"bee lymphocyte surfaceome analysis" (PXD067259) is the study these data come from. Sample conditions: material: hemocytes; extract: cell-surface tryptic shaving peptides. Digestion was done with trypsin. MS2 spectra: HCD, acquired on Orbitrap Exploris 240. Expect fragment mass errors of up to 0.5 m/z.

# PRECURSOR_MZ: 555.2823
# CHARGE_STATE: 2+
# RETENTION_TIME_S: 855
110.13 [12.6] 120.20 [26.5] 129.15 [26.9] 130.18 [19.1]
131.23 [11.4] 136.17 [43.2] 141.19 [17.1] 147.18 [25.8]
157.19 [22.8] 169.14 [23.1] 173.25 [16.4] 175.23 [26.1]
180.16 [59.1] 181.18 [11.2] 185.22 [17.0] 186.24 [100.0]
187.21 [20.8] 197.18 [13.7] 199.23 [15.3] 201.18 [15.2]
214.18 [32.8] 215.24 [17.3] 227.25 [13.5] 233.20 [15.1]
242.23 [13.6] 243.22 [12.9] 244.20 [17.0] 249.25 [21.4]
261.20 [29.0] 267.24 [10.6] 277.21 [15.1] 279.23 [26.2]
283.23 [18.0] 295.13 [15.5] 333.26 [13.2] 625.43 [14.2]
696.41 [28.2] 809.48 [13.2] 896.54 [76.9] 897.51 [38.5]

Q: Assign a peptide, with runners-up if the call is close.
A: NVSLAYEGTR (confident, 99%)

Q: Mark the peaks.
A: imm Y at 136.17, y1-18 at 157.19, y1 at 175.23, a2 at 186.24, b2-17 at 197.18, b2 at 214.18, b3-18 at 283.23, y3 at 333.26, y5 at 625.43, y6 at 696.41, y7 at 809.48, y8 at 896.54, y8 13C at 897.51

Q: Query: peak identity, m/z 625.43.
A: The signal at m/z 625.43 is annotated y5: the last 5 residues (YEGTR), charge 1+.

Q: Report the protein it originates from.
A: Cleavage and polyadenylation specificity factor subunit 1 (LOC551997, A0A7M7R8E7), residues 1076 to 1085.

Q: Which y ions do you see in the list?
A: y1, y3, y5, y6, y7 and y8.